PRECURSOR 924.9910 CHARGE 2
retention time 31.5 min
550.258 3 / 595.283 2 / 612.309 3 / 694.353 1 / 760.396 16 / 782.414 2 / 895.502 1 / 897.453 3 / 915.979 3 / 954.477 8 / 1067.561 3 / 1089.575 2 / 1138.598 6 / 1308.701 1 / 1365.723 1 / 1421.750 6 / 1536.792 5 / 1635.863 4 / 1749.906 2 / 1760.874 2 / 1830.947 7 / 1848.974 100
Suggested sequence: VNVNGGAVALGHPLGSSGSR - high
Formula: C77H129N27O26
Theoretical neutral mass: 1847.9602 Da
Intensity explained: 92%
Bonds covered: 12 of 19
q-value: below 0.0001
Order taken from the database: N4-G5, P13-L14, G15-R20
Peak assignments:
550.258 3 = y6 / 595.283 2 = b7-NH3 / 612.309 3 = b7 / 694.353 1 = b8-NH3 / 760.396 16 = y8 / 782.414 2 = b9 / 895.502 1 = b10 / 897.453 3 = y9 / 915.979 3 = precursor-H2O 2+ / 954.477 8 = y10 / 1067.561 3 = y11 / 1089.575 2 = b12 / 1138.598 6 = y12 / 1308.701 1 = y14 / 1365.723 1 = y15 / 1421.750 6 = ? / 1536.792 5 = y17 / 1635.863 4 = y18 / 1749.906 2 = y19 / 1760.874 2 = ? / 1830.947 7 = ? / 1848.974 100 = precursor

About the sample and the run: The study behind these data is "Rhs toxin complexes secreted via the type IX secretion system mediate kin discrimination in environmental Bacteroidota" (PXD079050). Sample species: Chryseobacterium nematophagum. Sample details: material: culture supernatant (secreted proteins); genotype: wild type; time: overnight culture; extract: TCA precipitation. Peptides were produced with trypsin as the protease. MS used: timsTOF HT.